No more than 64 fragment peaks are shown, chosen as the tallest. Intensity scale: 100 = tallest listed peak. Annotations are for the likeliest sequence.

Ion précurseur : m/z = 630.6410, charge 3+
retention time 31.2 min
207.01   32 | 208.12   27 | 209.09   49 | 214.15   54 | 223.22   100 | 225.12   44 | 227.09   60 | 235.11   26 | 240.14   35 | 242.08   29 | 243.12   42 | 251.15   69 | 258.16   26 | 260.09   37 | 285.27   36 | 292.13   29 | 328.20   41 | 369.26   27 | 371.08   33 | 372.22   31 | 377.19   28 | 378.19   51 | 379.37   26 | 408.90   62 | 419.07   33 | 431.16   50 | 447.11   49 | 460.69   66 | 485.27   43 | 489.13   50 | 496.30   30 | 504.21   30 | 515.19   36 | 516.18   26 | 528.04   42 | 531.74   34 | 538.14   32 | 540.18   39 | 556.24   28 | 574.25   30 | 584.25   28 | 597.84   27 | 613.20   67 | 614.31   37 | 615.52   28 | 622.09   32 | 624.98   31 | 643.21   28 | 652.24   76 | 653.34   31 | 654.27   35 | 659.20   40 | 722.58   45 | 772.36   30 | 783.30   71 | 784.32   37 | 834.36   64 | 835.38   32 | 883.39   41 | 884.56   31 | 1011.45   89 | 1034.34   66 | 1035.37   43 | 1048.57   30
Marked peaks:
y4 538.14
y5 652.24
y6 783.30
y8++ 504.21
y11++ 654.27
y12++ 722.58
b4 447.11
b5 584.25
b8 883.39
b3-H2O 292.13
a5 556.24
y5 isotope 653.34
y6 isotope 784.32
Rank 1: (-17.03)-QVVHHLADSHMNSYIR
Confidence: very likely
PTMs: cyclisation to pyroglutamate on the N-terminus
Elemental formula: C82H124N26O24S
Calculated monoisotopic mass: 1888.9003 Da
Precursor error: +0.5 ppm
Cleavages seen: 6 of 15
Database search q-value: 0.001
Protein match: Putative metal-dependent hydrolase YfiT (yfiT, O31562)
Taxon: Bacillus subtilis
Observed mass: 1888.901 Da
Order not fixed by the main ion series: Q1-H4, L6-D8, S9-H10, S13-R16

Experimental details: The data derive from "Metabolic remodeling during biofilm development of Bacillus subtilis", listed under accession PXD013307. Material from Bacillus subtilis subsp. subtilis NCIB 3610 = ATCC 6051 = DSM 10 was analysed. Sample details: strain: NCIB 3610; material: pellicle biofilm cells; time: 32 h. Cleaved with trypsin. Precursors were fragmented using HCD. Fragment masses are of low resolution, good to about 0.5 m/z.